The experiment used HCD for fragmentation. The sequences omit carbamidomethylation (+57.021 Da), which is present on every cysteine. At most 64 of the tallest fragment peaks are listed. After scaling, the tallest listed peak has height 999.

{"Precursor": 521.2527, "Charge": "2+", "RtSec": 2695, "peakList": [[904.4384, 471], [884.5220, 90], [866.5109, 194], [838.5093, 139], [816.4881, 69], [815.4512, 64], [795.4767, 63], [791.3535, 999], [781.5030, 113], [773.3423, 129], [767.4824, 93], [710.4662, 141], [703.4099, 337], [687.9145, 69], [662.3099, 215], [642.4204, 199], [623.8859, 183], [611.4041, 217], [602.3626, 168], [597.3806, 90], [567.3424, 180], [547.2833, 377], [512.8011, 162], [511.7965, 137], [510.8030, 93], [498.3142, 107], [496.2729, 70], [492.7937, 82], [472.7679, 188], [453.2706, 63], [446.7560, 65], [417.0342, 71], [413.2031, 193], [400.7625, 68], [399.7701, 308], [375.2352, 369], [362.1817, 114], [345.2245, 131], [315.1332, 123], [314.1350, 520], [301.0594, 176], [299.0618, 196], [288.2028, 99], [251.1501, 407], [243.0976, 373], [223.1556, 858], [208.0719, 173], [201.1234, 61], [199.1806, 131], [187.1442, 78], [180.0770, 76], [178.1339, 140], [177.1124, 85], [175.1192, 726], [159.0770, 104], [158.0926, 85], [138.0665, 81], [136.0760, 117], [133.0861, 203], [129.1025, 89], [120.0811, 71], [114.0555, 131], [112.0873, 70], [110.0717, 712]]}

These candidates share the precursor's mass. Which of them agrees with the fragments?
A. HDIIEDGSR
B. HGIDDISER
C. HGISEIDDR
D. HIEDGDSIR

Candidate D: HIEDGDSIR. The matched b and y ions number 2 for A, 2 for B, 2 for C and 8 for D.

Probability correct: 0.99
Fragment ions: [(791.3535, "y7"), (223.1556, "a2"), (175.1192, "y1"), (110.0717, "immonium H"), (904.4384, "y8"), (251.1501, "b2"), (547.2833, "y5"), (375.2352, "y3"), (662.3099, "y6"), (773.3423, "y7-H2O"), (362.1817, "b3-H2O"), (288.2028, "y2"), (158.0926, "y1-NH3"), (112.0873, "immonium R-NH3"), (201.1234, "internal SI")]